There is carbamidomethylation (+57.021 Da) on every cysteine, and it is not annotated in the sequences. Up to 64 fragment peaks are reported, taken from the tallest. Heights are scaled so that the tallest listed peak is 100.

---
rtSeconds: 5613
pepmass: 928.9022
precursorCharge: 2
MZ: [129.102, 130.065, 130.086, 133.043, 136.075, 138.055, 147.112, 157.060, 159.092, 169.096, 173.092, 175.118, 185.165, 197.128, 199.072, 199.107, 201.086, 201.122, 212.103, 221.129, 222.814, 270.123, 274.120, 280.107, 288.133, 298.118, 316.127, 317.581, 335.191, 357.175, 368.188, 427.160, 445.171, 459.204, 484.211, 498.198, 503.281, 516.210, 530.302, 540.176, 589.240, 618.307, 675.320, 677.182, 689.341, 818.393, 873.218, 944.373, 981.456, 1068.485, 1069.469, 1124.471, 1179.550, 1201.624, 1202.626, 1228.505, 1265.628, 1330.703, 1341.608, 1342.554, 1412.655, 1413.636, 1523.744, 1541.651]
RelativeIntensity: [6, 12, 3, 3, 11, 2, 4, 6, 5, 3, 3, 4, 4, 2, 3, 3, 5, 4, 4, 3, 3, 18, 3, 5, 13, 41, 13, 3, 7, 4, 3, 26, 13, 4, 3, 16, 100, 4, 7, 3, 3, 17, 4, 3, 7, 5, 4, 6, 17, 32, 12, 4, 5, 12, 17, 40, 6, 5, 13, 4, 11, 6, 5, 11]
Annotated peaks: 147.112 y(1) +K, 335.191 y(3) +ST, 503.281 y(5) +PA, 618.307 y(6) +D, 689.341 y(7) +A, 818.393 y(8) +E, 981.456 y(9) +Y, 1068.485 y(10) +S, 1228.505 y(11) +C, 1341.608 y(12) +L, 1412.655 y(13) +A, 1541.651 y(14) +E, 316.127 b(2) +EW, 445.171 b(3) +E, 516.210 b(4) +A, 129.102 y(1)-H2O, 130.086 y(1)-NH3, 298.118 b(2)-H2O, 427.160 b(3)-H2O, 498.198 b(4)-H2O, 288.133 a(2), 169.096 internal PA, 173.092 internal EA-CO, 201.086 internal EA, 274.120 internal LC, 357.175 internal PAST, 540.176 internal CSYE, 133.043 immonium C(cam), 136.075 immonium Y, 159.092 immonium W
Peptide matches: {"EWEALCSYEADPASTK": 0.99}
Elemental formula: C80H117N19O30S
Share of listed intensity explained: 70%
Bond coverage: 12 of 15
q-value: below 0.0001
From protein: PTPRN (MEDL_47293, A0A8S3TLW6)
Location: 666-681
Taxon: Mytilus edulis
Precursor neutral mass: 1855.790 Da
Order not shown by the fragments: E1-W2, P12-A13, S14-T15

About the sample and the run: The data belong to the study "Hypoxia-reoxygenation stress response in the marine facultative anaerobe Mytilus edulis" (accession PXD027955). The sample material stems from Mytilus edulis. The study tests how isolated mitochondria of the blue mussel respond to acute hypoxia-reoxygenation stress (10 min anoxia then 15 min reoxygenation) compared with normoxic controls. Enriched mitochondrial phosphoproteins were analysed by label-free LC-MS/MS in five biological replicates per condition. Digestion of the proteins employed trypsin. Instrument: Q Exactive.